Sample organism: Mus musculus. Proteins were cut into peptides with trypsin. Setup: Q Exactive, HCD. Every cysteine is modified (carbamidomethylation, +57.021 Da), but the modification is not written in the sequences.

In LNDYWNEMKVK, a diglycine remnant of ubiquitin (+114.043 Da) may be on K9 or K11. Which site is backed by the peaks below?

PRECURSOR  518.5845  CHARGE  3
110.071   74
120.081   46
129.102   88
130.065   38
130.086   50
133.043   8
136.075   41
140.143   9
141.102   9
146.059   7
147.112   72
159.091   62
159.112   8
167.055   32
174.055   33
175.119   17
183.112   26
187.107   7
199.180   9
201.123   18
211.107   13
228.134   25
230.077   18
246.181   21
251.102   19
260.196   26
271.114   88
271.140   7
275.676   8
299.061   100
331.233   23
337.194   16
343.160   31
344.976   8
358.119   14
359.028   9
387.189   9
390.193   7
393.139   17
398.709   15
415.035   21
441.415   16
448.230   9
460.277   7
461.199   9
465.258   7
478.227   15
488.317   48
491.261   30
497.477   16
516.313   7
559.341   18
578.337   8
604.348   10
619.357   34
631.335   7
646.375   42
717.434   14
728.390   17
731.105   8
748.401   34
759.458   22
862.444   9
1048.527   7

The modification is placed on K9, which gives LNDYWNEMK[GG]VK. y1 at 147.112 and y2 at 246.181: consistent with K9, not with K11.

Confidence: secure
Peaks accounted for: y1-H2O 129.102, y1-NH3 130.086, imm. Y 136.075, y1 147.112, imm. W 159.091, b2-NH3 211.107, b2 228.134, y2 246.181, b3 343.160, int. NDY 393.139, y3 488.317, y4 619.357, y5 748.401, y6 862.444, y7 1048.527